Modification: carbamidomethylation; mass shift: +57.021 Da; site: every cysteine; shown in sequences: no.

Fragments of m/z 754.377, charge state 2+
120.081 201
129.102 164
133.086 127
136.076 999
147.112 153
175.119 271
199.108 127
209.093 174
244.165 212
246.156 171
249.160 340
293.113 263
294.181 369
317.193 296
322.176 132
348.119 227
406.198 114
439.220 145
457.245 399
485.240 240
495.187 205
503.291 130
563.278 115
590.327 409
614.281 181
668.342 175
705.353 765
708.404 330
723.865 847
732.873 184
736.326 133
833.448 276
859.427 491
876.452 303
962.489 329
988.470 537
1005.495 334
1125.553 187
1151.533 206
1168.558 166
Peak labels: none made
Proposed peptide: no reliable match
Measured neutral mass: 1506.739 Da

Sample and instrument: The sample was prepared from Homo sapiens. The protein sample was treated with trypsin for digestion. Instrument and fragmentation method: Q Exactive HF, HCD.